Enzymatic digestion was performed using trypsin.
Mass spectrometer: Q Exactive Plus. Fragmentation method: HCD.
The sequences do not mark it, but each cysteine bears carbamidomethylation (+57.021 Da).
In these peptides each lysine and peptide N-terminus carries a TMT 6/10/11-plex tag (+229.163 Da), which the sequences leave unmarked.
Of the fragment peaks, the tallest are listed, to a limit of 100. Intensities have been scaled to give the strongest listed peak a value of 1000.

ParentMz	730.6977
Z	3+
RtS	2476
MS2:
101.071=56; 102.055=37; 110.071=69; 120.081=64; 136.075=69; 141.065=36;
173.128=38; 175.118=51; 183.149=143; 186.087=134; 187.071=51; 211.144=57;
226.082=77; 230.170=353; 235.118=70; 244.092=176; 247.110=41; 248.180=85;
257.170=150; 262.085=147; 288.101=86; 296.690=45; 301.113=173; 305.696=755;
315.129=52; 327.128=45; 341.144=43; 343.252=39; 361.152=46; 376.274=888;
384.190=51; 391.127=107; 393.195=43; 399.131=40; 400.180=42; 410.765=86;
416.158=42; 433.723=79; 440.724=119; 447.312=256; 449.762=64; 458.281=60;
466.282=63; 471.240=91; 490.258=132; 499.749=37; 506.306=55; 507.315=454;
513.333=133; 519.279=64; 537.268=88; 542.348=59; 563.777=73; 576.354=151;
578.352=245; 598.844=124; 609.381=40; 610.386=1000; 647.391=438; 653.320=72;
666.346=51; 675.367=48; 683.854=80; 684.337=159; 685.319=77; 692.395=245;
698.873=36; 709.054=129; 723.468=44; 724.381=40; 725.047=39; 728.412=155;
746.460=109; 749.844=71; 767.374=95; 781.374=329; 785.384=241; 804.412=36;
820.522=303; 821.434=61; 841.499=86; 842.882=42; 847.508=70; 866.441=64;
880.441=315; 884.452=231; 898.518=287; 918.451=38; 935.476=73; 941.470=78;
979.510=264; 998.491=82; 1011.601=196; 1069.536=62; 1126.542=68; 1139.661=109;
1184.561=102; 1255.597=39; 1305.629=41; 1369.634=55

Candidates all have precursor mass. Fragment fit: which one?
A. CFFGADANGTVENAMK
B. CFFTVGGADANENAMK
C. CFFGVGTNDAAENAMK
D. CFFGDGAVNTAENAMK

CFFTVGGADANENAMK (B).

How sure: 0.99
Peak assignments: 102.055 Imm-E; 120.081 Imm-F; 186.087 internal GGA; 230.170 cleaved tag; 244.092 internal GAD; 301.113 internal DAN; 315.129 internal ANE; 376.274 y1; 507.315 y2; 537.268 b2; 578.352 y3; 675.367 y4-17; 684.337 b3; 692.395 y4; 767.374 b4-18; 785.384 b4; 804.412 y5-17; 821.434 y5; 866.441 b5-18; 884.452 b5; 918.451 y6-17; 935.476 y6; 941.470 b6; 998.491 b7; 1069.536 b8; 1184.561 b9; 1255.597 b10; 1369.634 b11
Likely interfering peptide: MSAFDVVM[+15.9949]NEPIPHK (3+), giving 513.333 y2; 519.279 b3; 610.386 y3; 666.346 b4; 723.468 y4; 781.374 b5; 820.522 y5; 880.441 b6; 979.510 b7; 1126.542 b8